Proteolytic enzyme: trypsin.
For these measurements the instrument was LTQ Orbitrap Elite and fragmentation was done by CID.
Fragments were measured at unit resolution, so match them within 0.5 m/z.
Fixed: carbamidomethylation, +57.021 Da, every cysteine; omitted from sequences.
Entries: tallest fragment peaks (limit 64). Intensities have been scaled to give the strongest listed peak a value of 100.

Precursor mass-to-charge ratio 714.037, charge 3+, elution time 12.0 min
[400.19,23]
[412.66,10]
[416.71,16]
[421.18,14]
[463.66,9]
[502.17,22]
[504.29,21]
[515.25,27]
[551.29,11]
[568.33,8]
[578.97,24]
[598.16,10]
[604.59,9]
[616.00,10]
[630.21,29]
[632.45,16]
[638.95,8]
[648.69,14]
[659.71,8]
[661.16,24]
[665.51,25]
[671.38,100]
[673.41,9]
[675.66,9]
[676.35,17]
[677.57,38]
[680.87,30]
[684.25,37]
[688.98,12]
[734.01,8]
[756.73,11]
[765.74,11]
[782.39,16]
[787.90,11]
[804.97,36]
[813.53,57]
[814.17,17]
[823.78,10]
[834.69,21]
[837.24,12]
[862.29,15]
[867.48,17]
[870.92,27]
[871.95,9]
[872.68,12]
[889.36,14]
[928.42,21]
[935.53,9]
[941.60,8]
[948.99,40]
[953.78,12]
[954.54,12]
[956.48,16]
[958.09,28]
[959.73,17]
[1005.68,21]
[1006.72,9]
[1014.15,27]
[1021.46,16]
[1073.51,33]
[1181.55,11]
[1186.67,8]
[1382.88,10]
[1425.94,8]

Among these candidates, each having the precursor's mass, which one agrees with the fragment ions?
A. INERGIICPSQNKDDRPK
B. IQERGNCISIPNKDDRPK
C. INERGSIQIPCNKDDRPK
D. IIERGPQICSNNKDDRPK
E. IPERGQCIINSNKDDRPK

The answer is IPERGQCIINSNKDDRPK, option E. Matched b and y ions per candidate: 11 for A, 9 for B, 10 for C, 11 for D and 16 for E.

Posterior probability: 99%
Peak labels:
mz,ion
813.53,b14 2+
948.99,b16 2+
1073.51,y9
630.21,y5
515.25,y4
1014.15,y17 2+
870.92,b15 2+
400.19,y3
421.18,b7 2+
954.54,b8
1181.55,b10
1186.67,y10